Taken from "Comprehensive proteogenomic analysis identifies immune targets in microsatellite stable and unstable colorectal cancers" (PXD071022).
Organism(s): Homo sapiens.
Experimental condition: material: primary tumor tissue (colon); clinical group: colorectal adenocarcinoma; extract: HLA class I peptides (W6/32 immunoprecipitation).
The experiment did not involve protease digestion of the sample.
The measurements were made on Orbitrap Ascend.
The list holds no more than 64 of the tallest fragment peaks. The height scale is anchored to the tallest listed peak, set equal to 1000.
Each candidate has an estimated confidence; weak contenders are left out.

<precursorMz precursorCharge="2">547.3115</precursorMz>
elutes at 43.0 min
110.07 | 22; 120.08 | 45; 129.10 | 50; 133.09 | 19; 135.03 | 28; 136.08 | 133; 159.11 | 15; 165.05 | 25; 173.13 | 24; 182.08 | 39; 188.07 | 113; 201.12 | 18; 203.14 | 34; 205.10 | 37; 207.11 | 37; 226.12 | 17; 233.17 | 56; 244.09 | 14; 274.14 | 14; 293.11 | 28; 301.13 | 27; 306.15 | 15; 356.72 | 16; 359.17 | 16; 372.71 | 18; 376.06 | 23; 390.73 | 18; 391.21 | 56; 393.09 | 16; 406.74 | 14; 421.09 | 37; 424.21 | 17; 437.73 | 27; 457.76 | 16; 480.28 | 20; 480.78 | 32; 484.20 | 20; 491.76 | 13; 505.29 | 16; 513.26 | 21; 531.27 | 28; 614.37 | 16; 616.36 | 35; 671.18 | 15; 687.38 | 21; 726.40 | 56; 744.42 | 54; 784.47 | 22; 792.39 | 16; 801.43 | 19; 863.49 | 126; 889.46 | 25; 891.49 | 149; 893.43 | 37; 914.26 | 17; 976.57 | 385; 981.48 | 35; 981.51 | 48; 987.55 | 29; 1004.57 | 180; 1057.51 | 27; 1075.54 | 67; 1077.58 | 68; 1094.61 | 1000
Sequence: YARPKQFIA
Confidence: secure, 98%
Calculated monoisotopic mass: 1092.6080 Da
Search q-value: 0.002
Organism: Homo sapiens
Neutral mass: 1092.608 Da
Order not fixed by the main ion series: Y1-R3, P4-K5
Explained peaks: {"imm(F)": 120.08, "imm(Y)": 136.08, "y2": 203.14, "a2": 207.11, "b6 2+": 372.71, "b3": 391.21, "b7-NH3 2+": 437.73, "internal-PKQFI": 614.37, "b5": 616.36, "b6-H2O": 726.40, "b6": 744.42, "a7": 863.49, "b7": 891.49, "a8": 976.57, "b8-NH3": 987.55, "b8": 1004.57}